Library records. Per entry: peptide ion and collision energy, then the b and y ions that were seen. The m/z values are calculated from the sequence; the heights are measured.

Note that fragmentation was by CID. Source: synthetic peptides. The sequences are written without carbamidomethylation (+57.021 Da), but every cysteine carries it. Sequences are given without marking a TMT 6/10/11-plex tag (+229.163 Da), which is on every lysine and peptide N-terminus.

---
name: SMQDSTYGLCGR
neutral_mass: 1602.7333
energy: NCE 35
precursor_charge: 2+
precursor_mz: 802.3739
Mz: [232.140,317.202,392.171,413.697,448.243,457.213,505.255,514.727,562.277,576.301,578.756,644.276,691.328,725.340,778.360,826.388,879.408,913.420,1028.447,1042.471,1099.493,1156.505,1212.577,1287.546,1372.607,1429.629]
rel_int: [7,51,22,4,51,18,62,4,69,13,31,7,87,71,76,56,67,62,49,67,100,80,71,64,22,33]
ann: ["y(2)","b(1)","y(3)","y(7)++","b(2)","y(8)++","y(4)","y(9)++","y(5)","b(3)","y(10)++","y(11)++","b(4)","y(6)","b(5)","y(7)","b(6)","y(8)","y(9)","b(7)","b(8)","y(10)","b(9)","y(11)","b(10)","b(11)"]

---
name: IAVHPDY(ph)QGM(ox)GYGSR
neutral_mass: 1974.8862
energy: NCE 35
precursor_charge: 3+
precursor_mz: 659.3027
Mz: [262.151,319.172,325.713,343.254,372.161,414.291,431.753,436.190,482.236,513.360,539.257,553.268,557.705,615.218,617.297,645.808,650.419,686.293,719.325,732.274,743.314,747.836,817.327,829.368,857.879,862.498,871.373,901.395,1114.402,1229.429,1326.482]
rel_int: [3,10,11,6,2,13,47,1,6,42,22,8,3,14,14,24,100,5,5,2,17,11,2,7,4,3,9,6,9,3,2]
ann: ["y(2)","y(3)","b(4)++","b(1)","y(7)++","b(2)","b(6)++","y(8)++","y(4)","b(3)","y(5)","b(7)++","y(9)++","y(10)++","b(8)++","b(9)++","b(4)","y(6)","b(10)++","y(12)++","y(7)","b(11)++","y(14)++","b(12)++","b(13)++","b(6)","y(8)","b(14)++","y(9)","y(10)","y(11)"]

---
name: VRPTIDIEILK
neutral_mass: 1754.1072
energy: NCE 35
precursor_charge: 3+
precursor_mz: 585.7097
Mz: [243.174,376.276,398.766,456.279,489.360,512.821,577.343,602.444,633.885,690.427,713.945,731.486,844.570,911.551,959.597,1024.635,1153.678]
rel_int: [1,16,1,100,23,8,27,12,18,7,1,8,24,2,1,1,3]
ann: ["b(2)++","y(1)","b(5)++","b(6)++","y(2)","b(7)++","b(8)++","y(3)","b(9)++","b(10)++","y(10)++","y(4)","y(5)","b(6)","y(6)","b(7)","b(8)"]

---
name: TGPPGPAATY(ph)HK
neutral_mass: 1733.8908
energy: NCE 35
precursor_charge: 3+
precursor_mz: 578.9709
Mz: [257.171,331.218,376.276,378.686,388.239,429.210,464.728,485.292,500.247,513.335,548.773,582.345,625.810,639.366,674.337,680.318,702.847,736.419,756.364,807.456,857.412,878.493,928.449,979.541,999.486,1096.539,1153.560,1222.571]
rel_int: [21,8,56,34,20,51,60,9,13,80,31,1,8,100,12,25,9,3,33,59,33,46,19,11,6,2,2,9]
ann: ["y(2)++","b(1)","y(1)","y(3)++","b(2)","y(4)++","y(5)++","b(3)","y(6)++","y(2)","y(7)++","b(4)","y(9)++","b(5)","y(10)++","b(11)++","y(11)++","b(6)","y(3)","b(7)","y(4)","b(8)","y(5)","b(9)","y(6)","y(7)","y(8)","b(10)"]

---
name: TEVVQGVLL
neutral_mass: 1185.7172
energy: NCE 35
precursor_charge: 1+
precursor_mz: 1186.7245
Mz: [460.260,559.329,658.397,786.456,843.477,942.546,1055.630]
rel_int: [11,16,23,28,37,100,73]
ann: ["b(2)","b(3)","b(4)","b(5)","b(6)","b(7)","b(8)"]

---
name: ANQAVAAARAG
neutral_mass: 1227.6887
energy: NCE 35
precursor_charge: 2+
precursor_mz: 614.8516
Mz: [301.207,303.178,374.215,415.250,445.252,516.289,541.817,543.309,577.336,686.394,713.414,784.451,814.453,855.489,926.526,928.496]
rel_int: [13,2,4,13,10,25,100,50,18,27,56,44,17,34,20,43]
ann: ["b(1)","y(3)","y(4)","b(2)","y(5)","y(6)","b(9)++","b(3)","b(10)++","y(8)","b(5)","b(6)","y(9)","b(7)","b(8)","y(10)"]

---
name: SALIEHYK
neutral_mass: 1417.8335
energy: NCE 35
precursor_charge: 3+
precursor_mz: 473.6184
Mz: [317.202,338.703,376.276,388.239,403.224,440.758,459.766,501.323,516.308,522.290,539.339,614.407,676.398,743.450,805.441,880.509]
rel_int: [1,70,58,4,5,100,9,25,1,17,96,31,19,70,2,2]
ann: ["b(1)","y(3)++","y(1)","b(2)","y(4)++","b(6)++","y(5)++","b(3)","y(6)++","b(7)++","y(2)","b(4)","y(3)","b(5)","y(4)","b(6)"]

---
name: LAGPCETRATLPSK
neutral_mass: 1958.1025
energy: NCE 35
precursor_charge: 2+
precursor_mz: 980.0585
Mz: [343.254,376.276,414.291,463.308,471.313,551.843,557.797,560.361,593.316,643.840,673.445,700.382,728.396,744.906,748.908,773.416,774.492,792.424,808.935,845.529,857.439,958.487,1001.630,1102.678,1114.588,1185.625,1231.721,1286.672,1399.756,1488.804,1545.826,1583.841,1616.863]
rel_int: [19,21,26,9,12,14,2,100,2,9,19,9,4,14,2,30,9,9,32,16,49,75,5,56,9,7,4,18,96,28,46,11,46]
ann: ["b(1)","y(1)","b(2)","y(2)","b(3)","y(8)++","b(8)++","y(3)","b(9)++","b(10)++","y(4)","b(11)++","b(5)","y(11)++","b(12)++","y(12)++","y(5)","b(13)++","y(13)++","y(6)","b(6)","b(7)","y(7)","y(8)","b(8)","b(9)","y(9)","b(10)","b(11)","y(11)","y(12)","b(13)","y(13)"]